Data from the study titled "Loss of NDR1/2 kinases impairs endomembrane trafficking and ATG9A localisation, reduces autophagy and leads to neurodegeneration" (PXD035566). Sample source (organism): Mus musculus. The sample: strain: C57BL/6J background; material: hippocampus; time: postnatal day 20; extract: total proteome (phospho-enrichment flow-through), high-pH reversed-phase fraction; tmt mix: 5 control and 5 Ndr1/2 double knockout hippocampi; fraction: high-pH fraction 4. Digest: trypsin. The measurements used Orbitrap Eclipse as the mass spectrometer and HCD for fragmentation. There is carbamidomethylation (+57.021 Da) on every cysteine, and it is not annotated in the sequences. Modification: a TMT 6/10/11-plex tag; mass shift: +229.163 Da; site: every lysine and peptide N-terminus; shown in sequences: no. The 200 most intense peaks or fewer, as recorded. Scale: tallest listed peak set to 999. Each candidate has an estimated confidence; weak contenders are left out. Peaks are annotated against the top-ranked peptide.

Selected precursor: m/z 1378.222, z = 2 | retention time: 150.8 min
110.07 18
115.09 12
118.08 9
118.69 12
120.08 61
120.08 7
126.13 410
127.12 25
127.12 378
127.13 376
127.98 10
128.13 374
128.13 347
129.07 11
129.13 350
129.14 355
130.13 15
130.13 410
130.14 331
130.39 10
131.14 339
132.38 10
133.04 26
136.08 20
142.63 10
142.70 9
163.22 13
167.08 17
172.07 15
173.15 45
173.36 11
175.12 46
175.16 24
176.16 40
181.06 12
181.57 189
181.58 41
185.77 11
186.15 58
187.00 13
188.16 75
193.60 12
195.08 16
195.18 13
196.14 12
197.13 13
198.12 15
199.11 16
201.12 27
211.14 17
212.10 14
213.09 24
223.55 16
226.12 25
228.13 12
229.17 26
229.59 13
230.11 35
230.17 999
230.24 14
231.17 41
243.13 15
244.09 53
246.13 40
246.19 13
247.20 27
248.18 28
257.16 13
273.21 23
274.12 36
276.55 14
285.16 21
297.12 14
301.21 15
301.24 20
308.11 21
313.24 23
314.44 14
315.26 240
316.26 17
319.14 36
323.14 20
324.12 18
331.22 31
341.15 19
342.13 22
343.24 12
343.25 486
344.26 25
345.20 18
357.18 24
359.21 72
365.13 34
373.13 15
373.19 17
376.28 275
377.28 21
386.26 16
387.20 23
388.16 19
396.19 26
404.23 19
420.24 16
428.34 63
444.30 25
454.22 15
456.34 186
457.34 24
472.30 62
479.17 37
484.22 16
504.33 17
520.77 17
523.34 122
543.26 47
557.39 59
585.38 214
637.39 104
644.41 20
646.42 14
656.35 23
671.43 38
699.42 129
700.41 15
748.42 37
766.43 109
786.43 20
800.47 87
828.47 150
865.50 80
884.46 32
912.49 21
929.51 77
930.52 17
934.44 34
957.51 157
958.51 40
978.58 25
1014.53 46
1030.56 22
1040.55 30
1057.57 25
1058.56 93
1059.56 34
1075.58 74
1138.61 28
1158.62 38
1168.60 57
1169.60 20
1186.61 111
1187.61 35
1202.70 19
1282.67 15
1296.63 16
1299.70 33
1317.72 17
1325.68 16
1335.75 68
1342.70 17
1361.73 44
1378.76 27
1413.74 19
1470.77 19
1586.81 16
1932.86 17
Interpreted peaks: whole tag = 230.17, b1 = 343.25, reporter = 126.13, reporter = 130.13, reporter = 127.12, reporter = 127.13, reporter = 128.13, reporter = 129.14, reporter = 129.13, reporter = 128.13, reporter = 131.14, reporter = 130.14, y1 = 376.28, a1 = 315.26, b3 = 585.38, b2 = 456.34, b6 = 957.51, b5 = 828.47, b4 = 699.42, y2 = 523.34, b8 = 1186.61, y4 = 766.43, y3 = 637.39, b7 = 1058.56, a5 = 800.47, y5 = 865.50, a6 = 929.51, a2 = 428.34, imm F = 120.08, a3 = 557.39, b8-18 = 1168.60, internal EN = 244.09, whole tag+i = 231.17, b6+i = 958.51, internal CI-28 = 246.13, a8 = 1158.62, a4 = 671.43, internal NGFC = 479.17, y4-18 = 748.42, internal NGF = 319.14, internal CI = 274.12, b8+i = 1187.61, internal TQ = 230.11, b7+i = 1059.56, internal GFC = 365.13, b9 = 1299.70, b7-18 = 1040.55, y7 = 1138.61, imm C(cam) = 133.04, y6 = 978.58, b1+i = 344.26, reporter = 127.12, internal LEN = 357.18, b2+i = 457.34, a7 = 1030.56, internal ING = 285.16, internal FC = 308.11, y1+i = 377.28, b8-18+i = 1169.60, b10 = 1413.74, b11 = 1470.77, y9 = 1342.70, a1+i = 316.26, a6+i = 930.52, internal CIV = 373.19, y9-17 = 1325.68, b9-17 = 1282.67, internal NG = 172.07, reporter = 130.13, internal ENE = 373.13, internal LE = 243.13, internal TQ-18 = 212.10, internal IN = 228.13
Candidate: LLENEETQINGFCIVENFK
Certainty: 0.99
Other possibilities: none close
Modified residues: only the fixed ones
Monoisotopic mass: 2754.4304 Da
Explained intensity: 79%
From protein: Retinaldehyde-binding protein 1 (Rlbp1, Q9Z275)
Protein positions: 187-205
Organism: Mus musculus
Measured neutral mass: 2754.429 Da